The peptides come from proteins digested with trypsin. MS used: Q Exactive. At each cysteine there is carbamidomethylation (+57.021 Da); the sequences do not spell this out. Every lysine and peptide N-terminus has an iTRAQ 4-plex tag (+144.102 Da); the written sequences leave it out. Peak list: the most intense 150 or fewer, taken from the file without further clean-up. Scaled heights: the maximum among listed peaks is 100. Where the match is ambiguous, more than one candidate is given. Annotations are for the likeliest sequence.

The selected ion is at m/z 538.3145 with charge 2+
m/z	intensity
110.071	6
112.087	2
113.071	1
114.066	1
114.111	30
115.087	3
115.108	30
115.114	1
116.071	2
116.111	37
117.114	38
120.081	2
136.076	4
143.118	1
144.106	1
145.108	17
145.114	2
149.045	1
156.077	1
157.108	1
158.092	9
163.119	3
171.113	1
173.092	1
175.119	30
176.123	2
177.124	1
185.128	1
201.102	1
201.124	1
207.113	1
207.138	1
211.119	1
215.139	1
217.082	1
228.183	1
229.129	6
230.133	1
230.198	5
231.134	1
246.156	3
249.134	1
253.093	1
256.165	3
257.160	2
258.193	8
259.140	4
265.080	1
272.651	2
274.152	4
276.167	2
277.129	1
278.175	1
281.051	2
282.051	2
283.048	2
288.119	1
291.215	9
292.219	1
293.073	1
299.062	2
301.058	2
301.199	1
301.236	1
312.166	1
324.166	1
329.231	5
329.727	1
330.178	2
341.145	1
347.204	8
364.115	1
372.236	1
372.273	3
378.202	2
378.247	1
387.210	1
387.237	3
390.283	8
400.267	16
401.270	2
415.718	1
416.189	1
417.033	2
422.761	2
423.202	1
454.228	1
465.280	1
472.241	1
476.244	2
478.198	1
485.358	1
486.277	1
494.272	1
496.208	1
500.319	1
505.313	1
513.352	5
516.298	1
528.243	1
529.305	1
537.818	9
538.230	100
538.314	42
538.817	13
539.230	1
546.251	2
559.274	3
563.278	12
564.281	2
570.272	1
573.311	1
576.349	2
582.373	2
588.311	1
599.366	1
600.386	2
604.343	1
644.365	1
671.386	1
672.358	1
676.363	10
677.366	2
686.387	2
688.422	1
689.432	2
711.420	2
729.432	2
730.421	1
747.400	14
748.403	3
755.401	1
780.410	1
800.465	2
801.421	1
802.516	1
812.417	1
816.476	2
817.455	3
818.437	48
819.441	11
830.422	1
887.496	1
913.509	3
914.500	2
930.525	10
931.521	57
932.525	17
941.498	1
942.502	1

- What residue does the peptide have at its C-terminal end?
  That is arginine (R).

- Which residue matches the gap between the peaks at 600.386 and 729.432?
  Here the gap is 129.046, a match for glutamate (E) with its residue mass of 129.043.

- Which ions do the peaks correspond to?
  175.119 y1 +R | 276.167 y2 +T | 347.204 y3 +A | 476.244 y4 +E | 563.278 y5 +S | 676.363 y6 +I | 747.400 y7 +A | 818.437 y8 +A | 258.193 b1 +L | 329.231 b2 +A | 400.267 b3 +A | 513.352 b4 +I | 600.386 b5 +S | 729.432 b6 +E | 800.465 b7 +A | 157.108 y1-H2O | 158.092 y1-NH3 | 259.140 y2-NH3 | 330.178 y3-NH3 | 546.251 y5-NH3 | 582.373 b5-H2O | 711.420 b6-H2O | 230.198 a1 | 301.236 a2 | 372.273 a3 | 485.358 a4 | 529.305 parent-H2O++ | 538.314 parent++ | 173.092 int. AT | 185.128 int. AI | 201.124 int. IS | 217.082 int. SE | 256.165 int. AAI | 288.119 int. SEA | 112.087 imm R-NH3 | 145.108 cleaved tag | 114.111 tag reporter | 115.108 tag reporter | 115.114 tag reporter | 116.111 tag reporter | 117.114 tag reporter | 176.123 y1 13C | 401.270 b3 13C | 538.817 parent++ 13C | 564.281 y5 13C | 677.366 y6 13C | 748.403 y7 13C | 819.441 y8 13C

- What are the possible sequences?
  LAAISEATR [0.99]

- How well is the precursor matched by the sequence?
  We calculate m/z 538.3150, so the error is -1.0 ppm.

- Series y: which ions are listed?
  y1, y2, y3, y4, y5, y6, y7 and y8.

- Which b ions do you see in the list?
  b1, b2, b3, b4, b5, b6 and b7.